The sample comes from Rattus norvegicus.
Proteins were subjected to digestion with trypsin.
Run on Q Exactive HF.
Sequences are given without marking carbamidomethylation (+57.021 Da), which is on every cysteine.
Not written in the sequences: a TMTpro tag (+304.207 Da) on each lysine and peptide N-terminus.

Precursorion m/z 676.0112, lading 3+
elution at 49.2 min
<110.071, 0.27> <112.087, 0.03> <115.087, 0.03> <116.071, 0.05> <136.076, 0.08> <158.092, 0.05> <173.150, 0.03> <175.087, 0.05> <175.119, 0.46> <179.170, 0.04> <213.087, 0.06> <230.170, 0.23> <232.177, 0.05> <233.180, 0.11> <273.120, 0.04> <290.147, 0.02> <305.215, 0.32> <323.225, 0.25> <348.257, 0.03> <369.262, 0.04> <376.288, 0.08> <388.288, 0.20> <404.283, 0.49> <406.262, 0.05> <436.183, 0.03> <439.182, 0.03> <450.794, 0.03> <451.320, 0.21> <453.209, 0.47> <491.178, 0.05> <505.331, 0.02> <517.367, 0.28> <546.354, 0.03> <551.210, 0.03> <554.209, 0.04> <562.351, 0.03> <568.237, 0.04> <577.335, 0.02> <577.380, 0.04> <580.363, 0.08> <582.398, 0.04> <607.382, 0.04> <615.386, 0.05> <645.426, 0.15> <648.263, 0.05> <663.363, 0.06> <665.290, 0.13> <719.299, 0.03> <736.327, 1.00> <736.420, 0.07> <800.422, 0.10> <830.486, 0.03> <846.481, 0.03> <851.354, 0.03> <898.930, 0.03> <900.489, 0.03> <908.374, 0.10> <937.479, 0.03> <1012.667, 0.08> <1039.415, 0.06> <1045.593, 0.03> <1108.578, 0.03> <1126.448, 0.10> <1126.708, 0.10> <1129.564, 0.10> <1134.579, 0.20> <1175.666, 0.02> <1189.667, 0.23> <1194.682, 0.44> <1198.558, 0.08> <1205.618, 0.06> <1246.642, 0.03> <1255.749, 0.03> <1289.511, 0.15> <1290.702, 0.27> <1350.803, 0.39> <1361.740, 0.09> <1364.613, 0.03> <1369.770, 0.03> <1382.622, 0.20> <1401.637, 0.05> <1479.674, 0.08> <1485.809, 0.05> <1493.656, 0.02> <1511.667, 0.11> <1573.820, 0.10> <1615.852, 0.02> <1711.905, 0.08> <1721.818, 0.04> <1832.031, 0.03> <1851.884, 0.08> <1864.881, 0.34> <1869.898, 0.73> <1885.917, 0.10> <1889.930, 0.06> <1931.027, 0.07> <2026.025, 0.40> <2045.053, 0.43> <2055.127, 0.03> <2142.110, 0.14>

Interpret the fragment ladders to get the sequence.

A precursor at m/z 676.0112 with charge 3+ means a neutral mass of 2025.012 Da.

y series, C-terminal end first, starting from the mass of water plus a proton (19.018):
y1 175.119: +156.101 = R
y2 290.147: +115.028 = D
y3 453.209: +163.062 = Y
y4 568.237: +115.028 = D
y5 665.290: +97.053 = P
y6 736.327: +71.037 = A
y7 851.354: +115.027 = D
y8 908.374: +57.020 = G
y9 1039.415: +131.041 = M
y10 1126.448: +87.033 = S
y11 1289.511: +163.063 = Y
Last y ion to whole peptide (MH+): 736.51 = K(+304.21) with the terminal +304.21

From a start of one proton (1.007), the b ions read from the N-terminal end:
b(n) 1175.666: +1174.659 = a gap of unknown composition
b(n) 1290.702: +115.036 = D
b(n) 1361.740: +71.038 = A
b(n) 1573.820: +212.080 = maybe D + P; order not shown
Last b ion to MH+ minus water: 434.19 = a gap of unknown composition

Sequence matched: KYSMGDAPDYDR (theoretical mass 2025.012 Da).

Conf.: near certain
Annotation: y_6 736.327, y_3 453.209, y_1 175.119, precursor 2026.025, tag ion 305.215, b_6 1290.702, y_11 1289.511, y_5 665.290, y_10 1126.448, b_9 1573.820, y_8 908.374, b_7 1361.740, imm. Y 136.076, y_9 1039.415, y_1-NH3 158.092, y_5-NH3 648.263, internal-PDYD 491.178, y_2-NH3 273.120, b_1++ 369.262, y_4 568.237, imm. R-NH3 112.087, y_7 851.354, y_4-NH3 551.210, y_3-NH3 436.183, y_6-NH3 719.299, b_2++ 450.794, y_2 290.147, b_5 1175.666